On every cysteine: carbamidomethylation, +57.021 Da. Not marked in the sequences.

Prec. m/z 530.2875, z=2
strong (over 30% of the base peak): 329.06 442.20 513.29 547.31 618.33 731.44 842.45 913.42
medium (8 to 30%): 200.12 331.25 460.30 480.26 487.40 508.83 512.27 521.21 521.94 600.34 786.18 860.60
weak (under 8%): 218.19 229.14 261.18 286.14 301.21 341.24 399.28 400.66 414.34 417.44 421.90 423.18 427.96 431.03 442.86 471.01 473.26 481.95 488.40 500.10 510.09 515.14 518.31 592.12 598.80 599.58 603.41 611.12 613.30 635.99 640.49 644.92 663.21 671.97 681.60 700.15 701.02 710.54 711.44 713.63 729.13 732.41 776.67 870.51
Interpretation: (+43.01)-GVELASELAK (90%)
Modified residues: carbamylation on the N-terminus
Molecular formula: C45H78N12O17
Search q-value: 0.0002
Protein: Malonyl CoA-acyl carrier protein transacylase (fabD, P71019)
Residues: 175-184
Species: Bacillus subtilis
Order not shown by the fragments: none
Peak labels: y6 = 618.33, y5 = 547.31, b5 = 513.29, y7 = 731.44, b4 = 442.20, b9 = 913.42, b3 = 329.06, b8 = 842.45, y8 = 860.60, p-H2O++ = 521.21, b6 = 600.34, y4 = 460.30, b2 = 200.12, y9++ = 480.26, y3 = 331.25, b7-H2O = 711.44, y2 = 218.19, a4 = 414.34, a3 = 301.21, y7 13C = 732.41

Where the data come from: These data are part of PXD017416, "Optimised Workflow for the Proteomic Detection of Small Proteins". Sample from Bacillus subtilis subsp. subtilis str. 168. Conditions of this sample: strain: 168 trp+; material: cells; extract: Lys-C digest; method: LTQ Orbitrap Elite, CID. Tandem mass spectra were obtained by CID. MS2 resolution: low (0.5 m/z tolerance).